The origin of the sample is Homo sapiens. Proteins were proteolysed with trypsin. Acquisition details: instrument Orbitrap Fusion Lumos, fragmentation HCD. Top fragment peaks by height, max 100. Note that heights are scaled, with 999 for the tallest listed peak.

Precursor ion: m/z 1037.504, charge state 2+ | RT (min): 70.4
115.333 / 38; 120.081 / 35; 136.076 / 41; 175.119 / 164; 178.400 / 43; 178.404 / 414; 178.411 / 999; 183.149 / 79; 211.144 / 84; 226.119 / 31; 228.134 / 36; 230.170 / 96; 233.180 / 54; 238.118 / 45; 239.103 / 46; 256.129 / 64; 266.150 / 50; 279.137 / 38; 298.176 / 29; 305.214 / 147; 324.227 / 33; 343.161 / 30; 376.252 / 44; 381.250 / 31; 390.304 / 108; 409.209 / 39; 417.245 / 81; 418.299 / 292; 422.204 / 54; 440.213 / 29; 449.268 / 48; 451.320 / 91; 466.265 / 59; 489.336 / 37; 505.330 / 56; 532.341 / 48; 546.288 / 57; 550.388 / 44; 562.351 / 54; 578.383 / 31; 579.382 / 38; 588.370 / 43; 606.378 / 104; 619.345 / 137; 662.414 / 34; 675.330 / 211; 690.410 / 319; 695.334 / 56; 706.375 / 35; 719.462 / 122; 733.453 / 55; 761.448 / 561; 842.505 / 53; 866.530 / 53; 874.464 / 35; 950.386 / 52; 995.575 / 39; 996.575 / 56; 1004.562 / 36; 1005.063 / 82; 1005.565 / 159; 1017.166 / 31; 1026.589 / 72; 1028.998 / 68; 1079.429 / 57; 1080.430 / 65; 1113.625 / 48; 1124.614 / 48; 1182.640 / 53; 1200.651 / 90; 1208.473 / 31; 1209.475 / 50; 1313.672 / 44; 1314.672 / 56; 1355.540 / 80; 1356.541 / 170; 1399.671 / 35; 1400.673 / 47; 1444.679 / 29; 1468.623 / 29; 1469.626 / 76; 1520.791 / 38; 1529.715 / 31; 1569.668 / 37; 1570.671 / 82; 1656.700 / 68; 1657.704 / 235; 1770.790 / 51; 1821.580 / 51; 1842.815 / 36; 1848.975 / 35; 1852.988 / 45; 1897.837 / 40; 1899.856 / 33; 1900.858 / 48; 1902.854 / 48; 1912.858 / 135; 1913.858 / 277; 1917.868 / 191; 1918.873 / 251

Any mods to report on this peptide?
Yes, it bears a TMTpro tag on the N-terminus and carbamidomethylation on C8.

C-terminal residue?
Arginine, i.e. R.

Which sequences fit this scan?
(tmtpro)-LSTIFEEC(cam)DEELER (0.99)

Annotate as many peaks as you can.
- 418.30: b1
- 675.33: y5
- 175.12: y1
- 305.21: whole tag
- 719.46: b4
- 390.30: a1
- 606.38: b3
- 417.25: y3
- 1355.54: y10
- 1656.70: y13
- 1080.43: y8 isotope
- 546.29: y4
- 1079.43: y8
- 505.33: b2
- 866.53: b5
- 950.39: y7
- 1124.61: b7
- 1400.67: b9 isotope
- 588.37: b3-H2O
- 995.58: b6
- 1569.67: y12
- 1399.67: b9
- 120.08: imm(F)
- 1208.47: y9
- 578.38: a3
- 1468.62: y11

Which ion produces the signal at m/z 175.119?
m/z 175.119 is due to y1, that is, the last residue (R), charge 1+.

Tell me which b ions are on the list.
b1, b2, b3, b4, b5, b6, b7 and b9.

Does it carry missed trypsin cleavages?
Zero missed sites.

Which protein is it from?
Sickle tail protein homolog (KIAA1217, Q5T5P2), residues 1460 to 1473.